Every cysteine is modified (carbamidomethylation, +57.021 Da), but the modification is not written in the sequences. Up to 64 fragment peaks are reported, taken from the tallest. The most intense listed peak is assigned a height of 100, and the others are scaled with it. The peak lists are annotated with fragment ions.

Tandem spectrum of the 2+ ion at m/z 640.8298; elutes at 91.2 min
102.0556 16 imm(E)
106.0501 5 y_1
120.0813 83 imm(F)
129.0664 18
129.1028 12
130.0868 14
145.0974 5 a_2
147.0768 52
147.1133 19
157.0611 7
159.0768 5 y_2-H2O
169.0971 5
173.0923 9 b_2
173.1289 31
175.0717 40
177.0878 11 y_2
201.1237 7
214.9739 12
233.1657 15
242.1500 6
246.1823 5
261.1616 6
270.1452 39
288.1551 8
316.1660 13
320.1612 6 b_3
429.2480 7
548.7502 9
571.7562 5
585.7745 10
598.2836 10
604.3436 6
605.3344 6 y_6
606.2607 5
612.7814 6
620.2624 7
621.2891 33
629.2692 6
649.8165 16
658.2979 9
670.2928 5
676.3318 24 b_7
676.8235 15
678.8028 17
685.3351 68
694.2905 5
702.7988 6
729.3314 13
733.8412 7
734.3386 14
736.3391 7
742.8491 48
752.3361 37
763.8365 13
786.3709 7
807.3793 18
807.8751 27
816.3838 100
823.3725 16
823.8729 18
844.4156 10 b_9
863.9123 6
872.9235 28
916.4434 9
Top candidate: TAFAEGVPAFLAS
Confidence: 90%
Modifications: none
Formula: C60H89N13O18
Mass error: +0.2 ppm
Bonds covered: 6 of 12
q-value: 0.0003
Protein match: Similar to Chalcone Isomerase (CHI, D7G2G9)
Location: 217-229
Species: Ectocarpus siliculosus
Residues the ladder does not order: T1-A2, A4-V7, P8-A9, F10-L11

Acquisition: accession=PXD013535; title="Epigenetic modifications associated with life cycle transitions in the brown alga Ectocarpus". Taxonomy: Ectocarpus siliculosus. Sample conditions: strain: Ec32; material: histones from isolated nuclei; extract: acid-extracted histones, SDS-PAGE gel band, protease digest. Peptides were produced with trypsin as the protease. The instrument in this experiment was Q Exactive HF-X; ions were fragmented by HCD.